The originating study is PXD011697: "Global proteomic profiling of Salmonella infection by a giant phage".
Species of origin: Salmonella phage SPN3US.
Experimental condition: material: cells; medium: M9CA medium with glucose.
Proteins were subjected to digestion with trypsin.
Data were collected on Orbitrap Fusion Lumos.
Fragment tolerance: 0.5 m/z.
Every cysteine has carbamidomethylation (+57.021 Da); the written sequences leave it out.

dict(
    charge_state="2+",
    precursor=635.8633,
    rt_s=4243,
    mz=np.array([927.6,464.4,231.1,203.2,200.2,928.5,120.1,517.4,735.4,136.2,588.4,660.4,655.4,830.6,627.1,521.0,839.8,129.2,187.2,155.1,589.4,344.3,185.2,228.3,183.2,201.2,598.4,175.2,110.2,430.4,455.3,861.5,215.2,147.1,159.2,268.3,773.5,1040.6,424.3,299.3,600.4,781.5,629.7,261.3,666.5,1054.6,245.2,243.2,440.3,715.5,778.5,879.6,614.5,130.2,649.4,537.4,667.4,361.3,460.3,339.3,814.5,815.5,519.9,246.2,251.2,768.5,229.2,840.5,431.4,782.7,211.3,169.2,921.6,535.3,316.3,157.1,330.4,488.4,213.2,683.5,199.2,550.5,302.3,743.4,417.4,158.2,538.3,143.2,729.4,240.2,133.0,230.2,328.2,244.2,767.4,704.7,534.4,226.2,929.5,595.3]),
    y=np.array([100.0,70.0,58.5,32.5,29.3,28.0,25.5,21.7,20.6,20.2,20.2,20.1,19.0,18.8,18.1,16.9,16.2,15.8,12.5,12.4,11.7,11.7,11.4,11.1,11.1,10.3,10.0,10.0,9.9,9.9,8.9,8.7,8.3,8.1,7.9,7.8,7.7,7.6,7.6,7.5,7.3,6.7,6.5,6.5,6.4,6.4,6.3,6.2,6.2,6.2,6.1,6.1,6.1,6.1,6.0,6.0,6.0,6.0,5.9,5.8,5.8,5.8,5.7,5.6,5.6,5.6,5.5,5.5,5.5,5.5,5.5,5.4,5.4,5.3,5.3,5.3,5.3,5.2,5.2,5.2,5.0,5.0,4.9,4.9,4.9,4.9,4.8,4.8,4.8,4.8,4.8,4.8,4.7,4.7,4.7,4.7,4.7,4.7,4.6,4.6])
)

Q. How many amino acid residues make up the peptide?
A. 12 residues.

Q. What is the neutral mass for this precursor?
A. Neutral mass = 2 × (m/z − 1.00728) = 1269.712 Da.

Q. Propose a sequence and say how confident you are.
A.
  MVIPGIATAIER	0.99

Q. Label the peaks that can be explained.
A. 175.2 [y1] | 417.4 [y3] | 488.4 [y4] | 589.4 [y5] | 660.4 [y6] | 773.5 [y7] | 830.6 [y8] | 927.6 [y9] | 464.4 [y9^2+] | 1040.6 [y10] | 521.0 [y10^2+] | 231.1 [b2] | 344.3 [b3] | 455.3 [y9-H2O^2+] | 213.2 [b2-H2O] | 203.2 [a2] | 316.3 [a3] | 627.1 [prec-H2O^2+] | 928.5 [y9 13C]

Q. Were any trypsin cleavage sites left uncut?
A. No.

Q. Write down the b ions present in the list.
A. b2 and b3.